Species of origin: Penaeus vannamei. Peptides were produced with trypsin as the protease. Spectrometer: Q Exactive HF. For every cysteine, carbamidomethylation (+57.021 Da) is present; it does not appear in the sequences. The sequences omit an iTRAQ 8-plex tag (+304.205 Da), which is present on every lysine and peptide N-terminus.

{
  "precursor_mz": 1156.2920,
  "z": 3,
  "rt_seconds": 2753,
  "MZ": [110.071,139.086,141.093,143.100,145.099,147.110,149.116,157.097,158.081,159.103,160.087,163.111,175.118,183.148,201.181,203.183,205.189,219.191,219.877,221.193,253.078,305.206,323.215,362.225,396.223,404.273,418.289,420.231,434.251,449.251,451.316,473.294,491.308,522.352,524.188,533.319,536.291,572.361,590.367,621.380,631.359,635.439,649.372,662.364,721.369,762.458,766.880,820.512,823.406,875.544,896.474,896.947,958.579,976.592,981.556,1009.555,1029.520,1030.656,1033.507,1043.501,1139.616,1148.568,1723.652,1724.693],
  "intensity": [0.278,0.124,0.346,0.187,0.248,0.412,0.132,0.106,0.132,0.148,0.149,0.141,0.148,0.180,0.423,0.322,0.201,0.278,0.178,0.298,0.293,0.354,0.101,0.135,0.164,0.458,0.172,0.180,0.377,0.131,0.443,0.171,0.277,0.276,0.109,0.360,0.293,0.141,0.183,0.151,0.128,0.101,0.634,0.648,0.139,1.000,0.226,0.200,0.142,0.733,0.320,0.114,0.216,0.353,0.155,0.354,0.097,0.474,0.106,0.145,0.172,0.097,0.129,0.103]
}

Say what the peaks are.
| m/z | ion |
|---|---|
| 451.316 | y1 +K |
| 522.352 | y2 +A |
| 635.439 | y3 +I |
| 820.512 | y5 +GQ |
| 1030.656 | y7 +PI |
| 572.361 | y8(2+) +L |
| 434.251 | b1 +E |
| 533.319 | b2 +V |
| 662.364 | b3 +E |
| 896.474 | b5 +PH |
| 1009.555 | b6 +L |
| 766.880 | b10(2+) |
| 823.406 | b11(2+) +I |
| 896.947 | b12(2+) +F |
| 981.556 | a6 |
| 396.223 | int(PIGQ) |
| 524.188 | int(PEHC) |
| 110.071 | immonium H |

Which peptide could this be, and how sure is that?
EVEPHLPEHCIFASNTSALPIGQIAK (0.99)

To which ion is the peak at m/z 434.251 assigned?
m/z 434.251 represents b1, namely the first residue (E), charge 1+.

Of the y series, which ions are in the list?
y1, y2, y3, y5, y7 and y8.

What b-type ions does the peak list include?
b1, b2, b3, b5, b6, b10, b11 and b12.